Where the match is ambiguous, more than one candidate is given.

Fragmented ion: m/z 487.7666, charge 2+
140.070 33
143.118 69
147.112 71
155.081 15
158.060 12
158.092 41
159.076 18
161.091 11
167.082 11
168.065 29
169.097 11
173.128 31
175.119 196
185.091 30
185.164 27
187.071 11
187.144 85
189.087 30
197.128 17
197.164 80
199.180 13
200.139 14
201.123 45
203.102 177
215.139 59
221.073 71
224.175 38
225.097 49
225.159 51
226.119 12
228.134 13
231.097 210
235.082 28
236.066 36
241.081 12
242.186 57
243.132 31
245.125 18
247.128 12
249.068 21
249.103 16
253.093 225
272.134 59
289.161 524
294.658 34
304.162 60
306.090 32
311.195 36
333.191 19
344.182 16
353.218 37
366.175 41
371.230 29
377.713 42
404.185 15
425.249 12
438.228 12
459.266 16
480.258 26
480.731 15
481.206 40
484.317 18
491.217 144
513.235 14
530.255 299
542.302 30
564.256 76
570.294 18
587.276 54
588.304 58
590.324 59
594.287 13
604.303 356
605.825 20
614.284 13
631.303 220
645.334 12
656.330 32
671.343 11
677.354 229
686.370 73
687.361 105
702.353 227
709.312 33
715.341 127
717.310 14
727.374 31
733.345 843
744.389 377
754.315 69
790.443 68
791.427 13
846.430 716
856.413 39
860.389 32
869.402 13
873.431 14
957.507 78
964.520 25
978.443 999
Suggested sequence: KLELSDNR
Confidence: very high, 99%
Formula: C40H71N13O15
Error: -0.6 ppm
Explained intensity: 39%
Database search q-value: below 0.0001
Source protein: Acidic leucine-rich nuclear phosphoprotein 32 family member A (ANP32A, P39687)
Position in protein: 68-75
Organism: Homo sapiens
Order not shown by the fragments: none
Annotated peaks: 158.092 y1-NH3 | 175.119 y1 | 224.175 b2-H2O | 225.159 b2-NH3 | 242.186 b2 | 272.134 y2-NH3 | 289.161 y2 | 353.218 b3-H2O | 371.230 b3 | 404.185 y3 | 484.317 b4 | 491.217 y4 | 587.276 y5-NH3 | 604.303 y5 | 686.370 b6 | 715.341 y6-H2O | 733.345 y6 | 846.430 y7

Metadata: The analysed material came from Homo sapiens. Experimental condition: material: kidney glomeruli (laser-microdissected, FFPE biopsy); clinical group: membranous nephropathy. The proteins underwent trypsin digestion. Note that the instrument was Q Exactive.